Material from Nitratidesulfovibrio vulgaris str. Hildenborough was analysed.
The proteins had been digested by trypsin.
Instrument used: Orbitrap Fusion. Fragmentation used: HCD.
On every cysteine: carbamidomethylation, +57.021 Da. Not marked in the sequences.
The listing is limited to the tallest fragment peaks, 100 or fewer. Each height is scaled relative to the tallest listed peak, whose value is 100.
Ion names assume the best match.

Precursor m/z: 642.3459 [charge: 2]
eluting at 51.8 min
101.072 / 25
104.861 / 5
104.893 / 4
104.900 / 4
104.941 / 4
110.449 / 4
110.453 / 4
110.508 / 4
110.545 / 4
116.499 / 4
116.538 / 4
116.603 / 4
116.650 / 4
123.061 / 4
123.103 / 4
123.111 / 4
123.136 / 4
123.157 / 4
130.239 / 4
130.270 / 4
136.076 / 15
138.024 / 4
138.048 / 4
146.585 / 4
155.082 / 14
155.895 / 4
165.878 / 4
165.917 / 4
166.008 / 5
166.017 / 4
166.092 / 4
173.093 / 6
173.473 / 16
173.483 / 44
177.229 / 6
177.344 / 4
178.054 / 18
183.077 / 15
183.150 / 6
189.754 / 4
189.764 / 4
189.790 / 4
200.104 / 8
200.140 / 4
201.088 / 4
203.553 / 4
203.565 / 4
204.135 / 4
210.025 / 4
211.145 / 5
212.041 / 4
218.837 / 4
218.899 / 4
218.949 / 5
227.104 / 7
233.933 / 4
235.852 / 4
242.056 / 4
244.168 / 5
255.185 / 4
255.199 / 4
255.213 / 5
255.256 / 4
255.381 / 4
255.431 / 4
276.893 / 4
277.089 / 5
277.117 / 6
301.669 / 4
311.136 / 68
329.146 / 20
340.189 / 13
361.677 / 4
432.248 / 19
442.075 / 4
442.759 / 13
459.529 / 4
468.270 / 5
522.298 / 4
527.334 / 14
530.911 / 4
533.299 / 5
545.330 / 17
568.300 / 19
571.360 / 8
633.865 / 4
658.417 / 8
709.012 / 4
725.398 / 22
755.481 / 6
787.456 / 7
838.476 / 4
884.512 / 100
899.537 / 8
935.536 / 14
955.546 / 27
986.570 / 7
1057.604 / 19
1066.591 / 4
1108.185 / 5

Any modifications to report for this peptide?
Nope.

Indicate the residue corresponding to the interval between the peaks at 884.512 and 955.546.
The gap comes to 71.034. The residue that fits is alanine (A), residue mass 71.037.

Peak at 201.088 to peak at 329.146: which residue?
Gap: 128.058 | Match: glutamine (Q) | Residue mass: 128.059

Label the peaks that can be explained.
204.135 [y2] | 432.248 [y4] | 545.330 [y5] | 658.417 [y6] | 787.456 [y7] | 884.512 [y8] | 442.759 [y8²⁺] | 955.546 [y9] | 201.088 [b2] | 329.146 [b3] | 1066.591 [y10-NH3] | 533.299 [y10-H2O²⁺] | 183.077 [b2-H2O] | 311.136 [b3-H2O] | 173.093 [a2] | 340.189 [internal PEI] | 568.300 [internal PEIID] | 101.072 [immonium Q]

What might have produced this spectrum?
{"EAQAPEIIDLGK": "99%"}